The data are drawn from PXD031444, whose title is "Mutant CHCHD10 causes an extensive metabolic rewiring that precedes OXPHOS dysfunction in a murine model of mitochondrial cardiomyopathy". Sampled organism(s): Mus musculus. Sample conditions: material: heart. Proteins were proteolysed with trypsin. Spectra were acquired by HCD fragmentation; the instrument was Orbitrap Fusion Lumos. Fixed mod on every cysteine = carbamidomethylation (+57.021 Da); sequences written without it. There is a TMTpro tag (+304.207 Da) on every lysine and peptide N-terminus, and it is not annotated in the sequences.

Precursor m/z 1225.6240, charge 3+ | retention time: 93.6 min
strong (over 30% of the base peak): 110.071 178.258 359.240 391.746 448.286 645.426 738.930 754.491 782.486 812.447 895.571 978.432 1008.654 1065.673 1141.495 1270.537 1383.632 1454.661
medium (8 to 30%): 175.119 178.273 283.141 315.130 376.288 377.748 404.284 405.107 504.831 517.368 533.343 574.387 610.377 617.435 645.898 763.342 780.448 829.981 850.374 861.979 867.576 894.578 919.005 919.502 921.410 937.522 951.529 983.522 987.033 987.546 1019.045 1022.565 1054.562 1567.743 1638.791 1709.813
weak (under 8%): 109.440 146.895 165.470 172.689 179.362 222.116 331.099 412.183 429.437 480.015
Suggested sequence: VLGAHILGPGAGEM[Oxidation]VNEAALALEYGASCEDIAR (confidence 99%)
Calculated mass: 3673.8405 Da; Precursor mass error: +2.6 ppm; Intensity explained: 81%; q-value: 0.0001; From protein: Dihydrolipoyl dehydrogenase, mitochondrial (Dld, O08749); Position in protein: 450-482; Order not shown by the fragments: P9-G10, G12-E13, C28-D30, I31-A32
Peaks accounted for: 175.119 is y1; 359.240 is y3; 763.342 is y6; 850.374 is y7; 921.410 is y8; 978.432 is y9; 1141.495 is y10; 1270.537 is y11; 1383.632 is y12; 1454.661 is y13; 1567.743 is y14; 1638.791 is y15; 1709.813 is y16; 404.284 is b1; 517.368 is b2; 574.387 is b3; 645.426 is b4; 782.486 is b5; 391.746 is b5^2; 895.571 is b6; 448.286 is b6^2; 1008.654 is b7; 504.831 is b7^2; 1065.673 is b8; 533.343 is b8^2; 610.377 is b10^2; 645.898 is b11^2; 738.930 is b13^2; 812.447 is b14^2; 861.979 is b15^2; 919.005 is b16^2; 983.522 is b17^2; 1019.045 is b18^2; 1054.562 is b19^2; 376.288 is a1; 617.435 is a4; 754.491 is a5; 867.576 is a6; 283.141 is int. GPGA; 315.130 is int. NEA; 405.107 is int. CED; 412.183 is int. PGAGE; 110.071 is Imm-H; 919.502 is b16^2 M+1